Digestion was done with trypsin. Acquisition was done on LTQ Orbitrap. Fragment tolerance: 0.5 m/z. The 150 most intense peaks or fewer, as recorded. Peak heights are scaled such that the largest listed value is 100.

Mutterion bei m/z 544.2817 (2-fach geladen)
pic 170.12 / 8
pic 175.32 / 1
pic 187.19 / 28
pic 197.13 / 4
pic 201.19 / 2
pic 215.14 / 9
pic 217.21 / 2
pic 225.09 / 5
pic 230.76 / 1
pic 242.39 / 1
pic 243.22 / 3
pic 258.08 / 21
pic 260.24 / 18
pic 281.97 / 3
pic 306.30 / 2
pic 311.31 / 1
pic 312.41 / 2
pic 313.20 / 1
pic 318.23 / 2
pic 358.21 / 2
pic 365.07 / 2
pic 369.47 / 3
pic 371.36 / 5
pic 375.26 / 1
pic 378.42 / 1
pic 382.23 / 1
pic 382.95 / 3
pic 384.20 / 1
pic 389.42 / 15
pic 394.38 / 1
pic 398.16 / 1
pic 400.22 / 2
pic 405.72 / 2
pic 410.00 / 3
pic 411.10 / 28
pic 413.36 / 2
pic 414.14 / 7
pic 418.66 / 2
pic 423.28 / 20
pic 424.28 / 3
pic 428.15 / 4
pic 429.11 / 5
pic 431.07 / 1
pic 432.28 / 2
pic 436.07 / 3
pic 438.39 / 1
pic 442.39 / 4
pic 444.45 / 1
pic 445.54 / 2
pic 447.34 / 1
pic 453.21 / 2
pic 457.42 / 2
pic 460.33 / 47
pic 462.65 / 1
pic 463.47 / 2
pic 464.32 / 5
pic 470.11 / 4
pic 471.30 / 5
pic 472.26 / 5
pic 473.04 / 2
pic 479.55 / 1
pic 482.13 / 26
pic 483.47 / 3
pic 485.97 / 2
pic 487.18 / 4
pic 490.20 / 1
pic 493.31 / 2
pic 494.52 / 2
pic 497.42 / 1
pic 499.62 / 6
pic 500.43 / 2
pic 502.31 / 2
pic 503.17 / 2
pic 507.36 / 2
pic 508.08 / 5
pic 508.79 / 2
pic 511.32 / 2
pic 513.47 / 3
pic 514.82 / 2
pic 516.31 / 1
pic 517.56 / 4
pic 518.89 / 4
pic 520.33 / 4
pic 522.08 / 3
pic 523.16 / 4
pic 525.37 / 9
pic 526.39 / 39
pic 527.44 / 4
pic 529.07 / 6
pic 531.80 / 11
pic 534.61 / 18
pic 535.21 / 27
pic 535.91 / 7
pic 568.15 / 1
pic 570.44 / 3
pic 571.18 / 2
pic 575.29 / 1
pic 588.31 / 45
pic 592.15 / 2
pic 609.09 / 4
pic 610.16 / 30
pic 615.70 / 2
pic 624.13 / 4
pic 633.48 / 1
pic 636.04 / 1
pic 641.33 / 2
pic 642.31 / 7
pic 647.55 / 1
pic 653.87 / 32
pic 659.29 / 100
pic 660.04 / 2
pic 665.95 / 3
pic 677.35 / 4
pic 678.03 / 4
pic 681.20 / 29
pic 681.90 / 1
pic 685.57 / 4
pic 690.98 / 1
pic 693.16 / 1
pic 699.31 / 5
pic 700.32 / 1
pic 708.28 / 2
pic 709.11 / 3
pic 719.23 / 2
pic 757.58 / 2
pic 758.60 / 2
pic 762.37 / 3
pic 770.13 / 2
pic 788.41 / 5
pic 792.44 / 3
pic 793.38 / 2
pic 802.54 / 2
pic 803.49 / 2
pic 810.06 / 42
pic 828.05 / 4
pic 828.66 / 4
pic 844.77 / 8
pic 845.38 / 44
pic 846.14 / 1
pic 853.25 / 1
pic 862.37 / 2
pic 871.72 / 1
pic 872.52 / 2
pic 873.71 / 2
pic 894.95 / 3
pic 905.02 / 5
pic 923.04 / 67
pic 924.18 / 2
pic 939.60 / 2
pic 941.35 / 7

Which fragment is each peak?
  260.24 y2
  389.42 y3
  460.33 y4
  588.31 y5
  659.29 y6
  788.41 y7
  845.38 y8
  423.28 y8++
  429.11 b4
  699.31 b7
  642.31 y6-NH3
  225.09 b2-H2O
  411.10 b4-H2O
  482.13 b5-H2O
  681.20 b7-H2O
  215.14 a2
  535.21 precursor-H2O++
  700.32 b7 13C

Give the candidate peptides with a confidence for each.
ELGEAQAEIK
Match confidence: very high, 99%
Not ruled out: -

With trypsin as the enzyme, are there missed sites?
Zero.

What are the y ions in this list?
y2, y3, y4, y5, y6, y7 and y8.

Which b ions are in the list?
b4 and b7.

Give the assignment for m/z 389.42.
The ion at m/z 389.42 is y3, corresponding to the last 3 residues (EIK), charge 1+.